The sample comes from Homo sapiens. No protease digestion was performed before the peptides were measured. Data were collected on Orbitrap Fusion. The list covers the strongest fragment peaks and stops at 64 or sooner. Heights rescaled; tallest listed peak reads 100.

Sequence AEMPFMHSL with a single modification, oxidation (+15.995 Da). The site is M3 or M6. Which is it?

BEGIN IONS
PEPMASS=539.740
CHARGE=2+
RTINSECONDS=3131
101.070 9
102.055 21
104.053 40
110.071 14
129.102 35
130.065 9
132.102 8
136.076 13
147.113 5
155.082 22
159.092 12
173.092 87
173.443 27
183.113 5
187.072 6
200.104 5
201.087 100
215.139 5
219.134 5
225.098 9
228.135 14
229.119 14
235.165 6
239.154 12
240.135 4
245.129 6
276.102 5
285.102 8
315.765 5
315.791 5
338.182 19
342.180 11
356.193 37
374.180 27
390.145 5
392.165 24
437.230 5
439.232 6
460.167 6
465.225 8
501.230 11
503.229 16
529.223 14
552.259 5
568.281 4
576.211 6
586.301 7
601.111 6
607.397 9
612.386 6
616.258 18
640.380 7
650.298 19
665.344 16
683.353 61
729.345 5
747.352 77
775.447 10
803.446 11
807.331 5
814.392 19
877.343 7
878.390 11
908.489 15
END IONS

So it is M6: AEMPFM[Oxidation]HSL. The evidence from y(6)++ at 374.180, y(5) at 650.298 and y(6) at 747.352 fits M6 and not M3.

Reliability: 99%
Peak labels: 132.102 (y(1)); 219.134 (y(2)); 356.193 (y(3)); 503.229 (y(4)); 650.298 (y(5)); 747.352 (y(6)); 374.180 (y(6)++); 878.390 (y(7)); 201.087 (b(2)); 338.182 (y(3)-H2O); 439.232 (y(4)-CH4SO); 586.301 (y(5)-CH4SO); 683.353 (y(6)-CH4SO); 729.345 (y(6)-H2O); 342.180 (y(6)-CH4SO++); 814.392 (y(7)-CH4SO); 173.092 (a(2)); 225.098 (internal HS); 245.129 (internal PF); 285.102 (internal M[Oxidation]H); 392.165 (internal PFM[Oxidation]); 529.223 (internal PFM[Oxidation]H); 616.258 (internal PFM[Oxidation]HS); 102.055 (E immonium); 104.053 (M immonium); 110.071 (H immonium)